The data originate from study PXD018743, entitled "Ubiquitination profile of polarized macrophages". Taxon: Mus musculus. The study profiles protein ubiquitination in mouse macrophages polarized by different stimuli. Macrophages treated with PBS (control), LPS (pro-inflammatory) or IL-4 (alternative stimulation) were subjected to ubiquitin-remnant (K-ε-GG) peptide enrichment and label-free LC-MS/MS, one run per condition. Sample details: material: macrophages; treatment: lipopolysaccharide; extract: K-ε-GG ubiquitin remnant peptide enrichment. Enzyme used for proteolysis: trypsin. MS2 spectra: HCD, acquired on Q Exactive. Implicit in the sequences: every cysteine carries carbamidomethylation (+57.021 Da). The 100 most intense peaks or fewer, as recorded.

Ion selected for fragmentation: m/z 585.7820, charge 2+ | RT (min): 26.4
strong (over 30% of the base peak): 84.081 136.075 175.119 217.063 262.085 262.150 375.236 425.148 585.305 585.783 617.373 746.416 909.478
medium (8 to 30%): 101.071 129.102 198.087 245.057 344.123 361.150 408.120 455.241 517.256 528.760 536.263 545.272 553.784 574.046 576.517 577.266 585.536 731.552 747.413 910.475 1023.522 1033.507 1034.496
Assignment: M(+15.99)NYEK(+114.04)LSR
Match confidence: confident, 99%
Next best: nothing close
Modifications: oxidation on M1 and a diglycine remnant of ubiquitin on K5
Elemental formula: C48H79N15O17S
Calculated mass: 1169.5499 Da
Cleavages seen: 7 of 7
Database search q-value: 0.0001
Ions assigned: 136.075 imm(Y) | 175.119 y1 | 198.087 b2-CH4SO | 245.057 b2-NH3 | 262.085 b2 | 262.150 y2 | 361.150 b3-CH4SO | 375.236 y3 | 408.120 b3-NH3 | 425.148 b3 | 455.241 y6^2 | 553.784 prec-CH4SO^2 | 577.266 prec-NH3^2 | 585.783 prec^2 | 617.373 y4 | 746.416 y5 | 747.413 y5 iso1 | 909.478 y6 | 910.475 y6 iso1 | 1023.522 y7